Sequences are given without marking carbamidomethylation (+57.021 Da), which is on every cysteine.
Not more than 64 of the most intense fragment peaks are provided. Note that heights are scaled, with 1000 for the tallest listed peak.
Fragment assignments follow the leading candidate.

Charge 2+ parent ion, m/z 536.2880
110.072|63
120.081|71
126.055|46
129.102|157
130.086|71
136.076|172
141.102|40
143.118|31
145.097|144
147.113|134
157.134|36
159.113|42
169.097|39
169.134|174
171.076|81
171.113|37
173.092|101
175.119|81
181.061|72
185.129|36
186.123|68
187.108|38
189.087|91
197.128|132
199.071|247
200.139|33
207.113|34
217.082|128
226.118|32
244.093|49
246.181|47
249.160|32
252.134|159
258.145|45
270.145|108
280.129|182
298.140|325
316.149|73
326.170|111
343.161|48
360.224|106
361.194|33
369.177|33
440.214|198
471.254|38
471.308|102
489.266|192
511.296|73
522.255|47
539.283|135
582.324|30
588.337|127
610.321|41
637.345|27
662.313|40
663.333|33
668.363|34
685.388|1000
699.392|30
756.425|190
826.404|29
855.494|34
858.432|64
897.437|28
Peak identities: 147.113 = y1 +K; 246.181 = y2 +V; 360.224 = y3 +N; 489.266 = y4 +E; 588.337 = y5 +V; 685.388 = y6 +P; 756.425 = y7 +A; 855.494 = y8 +V; 217.082 = b2 +ES; 316.149 = b3 +V; 129.102 = y1-H2O; 130.086 = y1-NH3; 471.254 = y4-H2O; 668.363 = y6-NH3; 199.071 = b2-H2O; 298.140 = b3-H2O; 369.177 = b4-H2O; 189.087 = a2; 141.102 = internal AP-CO; 143.118 = internal VA-CO; 159.113 = internal SV-CO; 169.097 = internal AP; 169.134 = internal PV-CO; 171.113 = internal VA; 187.108 = internal SV; 197.128 = internal PV; 244.093 = internal EN; 258.145 = internal SVA; 326.170 = internal PVE; 343.161 = internal VEN; 440.214 = internal PVEN; 539.283 = internal PVENV
Hits:
1) ESVAPVENVK	firm
Molecular formula: C46H78N12O17
Precursor error: +0.6 ppm
Bonds covered: 8 of 9
Protein: Aminoacyl tRNA synthase complex-interacting multifunctional protein 1 (LOC118276250, A0A2H1VUF5)
Location: 88-97
Species: Spodoptera frugiperda
Order not fixed by the main ion series: E1-S2

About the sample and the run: Organisms in this study: Spodoptera frugiperda and Trichoplusia ni. Sample details: strain: Sf21; material: cells; extract: tryptic peptides, high pH reversed-phase prefractionated; method: MaxQuant Andromeda peak list, HCD FTMS. Digestion was done with trypsin. Processing: isotope clusters collapsed and converted to charge 1; other peaks left as measured.